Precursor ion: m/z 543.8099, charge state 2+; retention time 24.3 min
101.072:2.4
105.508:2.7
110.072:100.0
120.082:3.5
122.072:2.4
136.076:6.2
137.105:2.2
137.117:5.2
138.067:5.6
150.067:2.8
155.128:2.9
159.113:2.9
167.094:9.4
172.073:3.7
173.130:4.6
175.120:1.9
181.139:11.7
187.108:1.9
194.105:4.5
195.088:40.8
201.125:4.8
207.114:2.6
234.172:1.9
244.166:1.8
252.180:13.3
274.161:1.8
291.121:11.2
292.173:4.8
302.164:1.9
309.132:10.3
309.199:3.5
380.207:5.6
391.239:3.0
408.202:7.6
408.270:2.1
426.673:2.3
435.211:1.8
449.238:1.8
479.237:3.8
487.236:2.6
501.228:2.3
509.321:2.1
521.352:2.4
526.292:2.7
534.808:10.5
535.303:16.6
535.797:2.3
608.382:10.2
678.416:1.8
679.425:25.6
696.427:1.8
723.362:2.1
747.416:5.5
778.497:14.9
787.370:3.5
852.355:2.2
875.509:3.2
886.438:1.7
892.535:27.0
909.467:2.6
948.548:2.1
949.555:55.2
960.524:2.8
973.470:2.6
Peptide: HGNVASLVQR[Label:13C(6)]
Confidence: 0.99
Monoisotopic mass: 1085.6037 Da; Mass error: +1.4 ppm; Explained intensity: 78%; Bonds covered: 9 of 9; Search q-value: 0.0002; Protein: CD2-associated protein (CD2AP, Q9Y5K6); Species: Homo sapiens; Stretches of unproven order: none
Assigned peaks: 101.07 [Imm-Q] | 110.07 [Imm-H] | 167.09 [a2] | 172.07 [internal GN] | 173.13 [internal SL-CO] | 181.14 [y1] | 195.09 [b2] | 201.13 [internal SL] | 291.12 [b3-H2O] | 292.17 [y2-NH3] | 309.13 [b3] | 309.20 [y2] | 380.21 [a4] | 391.24 [y3-NH3] | 408.20 [b4] | 408.27 [y3] | 479.24 [b5] | 521.35 [y4] | 534.81 [precursor-H2O^2] | 535.30 [precursor-NH3^2] | 608.38 [y5] | 679.43 [y6] | 778.50 [y7] | 875.51 [y8-NH3] | 892.54 [y8] | 949.56 [y9]

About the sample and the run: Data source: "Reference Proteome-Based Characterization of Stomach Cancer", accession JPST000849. The origin of the sample is Homo sapiens. Experimental condition: strain: SNU-16; material: cells; health: stomach cancer; fraction: fraction 6. Digestion protease: trypsin. Instrument = Q Exactive; fragmentation = HCD.